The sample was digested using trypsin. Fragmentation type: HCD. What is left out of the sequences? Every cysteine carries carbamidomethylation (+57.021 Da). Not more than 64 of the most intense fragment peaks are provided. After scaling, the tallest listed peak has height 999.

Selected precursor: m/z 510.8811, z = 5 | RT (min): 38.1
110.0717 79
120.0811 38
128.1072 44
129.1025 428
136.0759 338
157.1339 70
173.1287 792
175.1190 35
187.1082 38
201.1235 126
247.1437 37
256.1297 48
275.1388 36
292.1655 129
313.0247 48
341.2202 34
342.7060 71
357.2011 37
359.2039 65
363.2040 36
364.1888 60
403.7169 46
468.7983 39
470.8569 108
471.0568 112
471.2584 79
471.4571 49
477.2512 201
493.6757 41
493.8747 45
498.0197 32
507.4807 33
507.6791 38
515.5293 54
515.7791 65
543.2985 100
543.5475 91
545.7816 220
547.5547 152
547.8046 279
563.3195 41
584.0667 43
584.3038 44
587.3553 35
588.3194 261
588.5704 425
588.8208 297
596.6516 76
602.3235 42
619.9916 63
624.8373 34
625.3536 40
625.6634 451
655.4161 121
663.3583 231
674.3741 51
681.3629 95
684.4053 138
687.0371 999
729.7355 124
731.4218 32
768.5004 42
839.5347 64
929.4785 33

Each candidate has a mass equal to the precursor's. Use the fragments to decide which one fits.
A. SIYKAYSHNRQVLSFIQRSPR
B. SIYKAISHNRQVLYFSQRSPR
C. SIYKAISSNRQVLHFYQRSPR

Candidate C. Number of matched b and y ions: 8 for A, 10 for B and 16 for C.

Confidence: almost certain
Peak identities:
175.1190  y1
359.2039  y3
403.7169  y6++
477.2512  y7++
545.7816  y8++
602.3235  y9++
596.6516  y14+++
625.6634  y15+++
663.3583  y16+++
687.0371  y17+++
729.7355  y18+++
470.8569  y19^5
201.1235  b2
364.1888  b3
563.3195  b5
624.8373  b11++
674.3741  b12++
625.3536  y5-H2O
929.4785  y15-NH3++
173.1287  a2
292.1655  internal YK
341.2202  internal QVL
363.2040  internal YKA
110.0717  imm. H
120.0811  imm. F
136.0759  imm. Y
471.0568  y19^5 iso1
471.2584  y19^5 iso2
471.4571  y19^5 iso3